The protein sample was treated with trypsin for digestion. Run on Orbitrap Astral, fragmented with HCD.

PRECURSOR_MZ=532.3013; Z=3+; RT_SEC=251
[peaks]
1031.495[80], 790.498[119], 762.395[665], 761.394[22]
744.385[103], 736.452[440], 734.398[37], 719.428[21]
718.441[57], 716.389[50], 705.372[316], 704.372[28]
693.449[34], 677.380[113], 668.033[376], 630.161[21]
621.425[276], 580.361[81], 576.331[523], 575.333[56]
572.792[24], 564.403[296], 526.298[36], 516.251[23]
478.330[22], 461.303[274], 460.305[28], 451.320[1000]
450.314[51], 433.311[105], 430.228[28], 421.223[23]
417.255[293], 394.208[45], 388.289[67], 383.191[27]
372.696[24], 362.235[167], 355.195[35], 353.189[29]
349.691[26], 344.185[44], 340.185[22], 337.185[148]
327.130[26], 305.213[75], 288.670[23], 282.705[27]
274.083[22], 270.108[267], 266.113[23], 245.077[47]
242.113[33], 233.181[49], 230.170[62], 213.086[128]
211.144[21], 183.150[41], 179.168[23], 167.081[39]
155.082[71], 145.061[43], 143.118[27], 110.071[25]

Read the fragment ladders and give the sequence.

With a charge of 3+, the precursor at m/z 532.3013 amounts to 1593.882 Da as a neutral molecule.

y ladder (C-terminus first), start = water + proton (19.018):
y1 451.320: +432.302 = K(+304.21)
y2 564.403: +113.083 = L/I
y3 621.425: +57.022 = G
y4 736.452: +115.027 = maybe D
How far from the last y ion to MH+? 858.44 = a gap that this step does not resolve

b series read N-terminus first; origin at a proton (1.007):
b1 362.235: +361.228 = G with the terminal +304.21
b2 461.303: +99.068 = V
b3 576.331: +115.028 = D
b4 705.372: +129.041 = E
b5 762.395: +57.023 = G
b 1031.495: +269.100 = a gap that this step does not resolve
Between the last b ion and the whole peptide (MH+ - H2O): 545.38 = a gap that may be K(+304.21) + L/I (this step gives no order)

Across the two ladders, b 762.395 to the complement of y 736.452: 97.05 = P

Partial sequence: (+304.21)-GVDEGP<115.027>GLK(+304.21). Leu and Ile weigh the same, so both are written L.

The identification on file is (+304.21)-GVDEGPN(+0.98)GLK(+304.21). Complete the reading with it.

115.027 = N(+0.98) (calculated 115.027)
The whole peptide comes to 1593.886 Da, against 1593.882 measured.

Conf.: confident
Annotation: 155.08 = internal GP, 213.09 = internal PN(+0.98), 245.08 = internal DE, 270.11 = internal GPN(+0.98), 282.71 = y(2) 2+, 305.21 = cleaved tag, 327.13 = internal GPN(+0.98)G, 362.24 = b(1), 383.19 = internal PN(+0.98)GL, 417.26 = y(5) 2+, 433.31 = a(2), 451.32 = y(1), 461.30 = b(2), 526.30 = prec-H2O 3+, 564.40 = y(2), 576.33 = b(3), 621.43 = y(3), 677.38 = a(4), 705.37 = b(4), 718.44 = y(4)-H2O, 719.43 = y(4)-NH3, 734.40 = a(5), 736.45 = y(4), 744.39 = b(5)-H2O, 762.40 = b(5), 1031.50 = b(8)